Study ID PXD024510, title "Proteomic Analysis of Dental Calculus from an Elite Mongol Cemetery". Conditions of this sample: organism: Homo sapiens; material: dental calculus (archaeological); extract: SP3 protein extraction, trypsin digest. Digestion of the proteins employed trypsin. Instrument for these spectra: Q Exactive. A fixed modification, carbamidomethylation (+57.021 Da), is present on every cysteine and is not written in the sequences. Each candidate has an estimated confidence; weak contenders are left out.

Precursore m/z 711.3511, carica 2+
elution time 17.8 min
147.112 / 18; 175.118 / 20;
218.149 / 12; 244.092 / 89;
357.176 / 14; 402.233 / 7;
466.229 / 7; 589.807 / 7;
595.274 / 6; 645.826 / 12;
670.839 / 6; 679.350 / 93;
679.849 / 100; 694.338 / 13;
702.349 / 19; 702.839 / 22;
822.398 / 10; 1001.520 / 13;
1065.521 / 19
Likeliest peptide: DQIDKQVETM[Oxidation]AK
Reliability: 0.99
Mass error: +0.6 ppm; Backbone bonds with an ion: 8 of 11; Precursor neutral mass: 1420.688 Da
Matched peaks: 679.849 p-CH4SO(2+)+i; 679.350 p-CH4SO(2+); 244.092 b2; 702.839 p-NH3(2+); 702.349 p-H2O(2+); 1065.521 y9; 147.112 y1; 357.176 b3; 694.338 y6; 1001.520 y9-CH4SO; 218.149 y2; 822.398 y7; 466.229 y4; 589.807 y10(2+); 402.233 y4-CH4SO; 595.274 y5